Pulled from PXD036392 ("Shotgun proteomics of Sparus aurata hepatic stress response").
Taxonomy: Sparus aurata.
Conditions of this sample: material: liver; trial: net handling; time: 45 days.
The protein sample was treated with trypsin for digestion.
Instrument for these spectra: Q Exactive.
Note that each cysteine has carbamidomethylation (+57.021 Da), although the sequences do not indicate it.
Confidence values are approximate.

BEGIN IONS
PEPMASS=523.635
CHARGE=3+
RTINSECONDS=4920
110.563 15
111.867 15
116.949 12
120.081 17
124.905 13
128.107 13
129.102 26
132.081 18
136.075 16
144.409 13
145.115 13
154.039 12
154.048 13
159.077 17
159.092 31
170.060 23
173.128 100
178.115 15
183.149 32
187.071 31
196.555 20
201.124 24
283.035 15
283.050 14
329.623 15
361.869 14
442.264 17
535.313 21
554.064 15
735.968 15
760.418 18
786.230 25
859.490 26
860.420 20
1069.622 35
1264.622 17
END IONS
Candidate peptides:
  SLGEIPIVENEIKK [highly likely, 90%]
Molecular formula: C70H121N17O23; Theoretical neutral mass: 1567.8821 Da; Intensity explained: 33%; Bond coverage: 4 of 13; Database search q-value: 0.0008; Order taken from the database: S1-L2, G3-I5, P6-I7, E9-K14
Identified fragments: 129.102 y1-H2O, 173.128 a2, 201.124 b2, 535.313 y9++, 760.418 y6, 859.490 y7, 1069.622 y9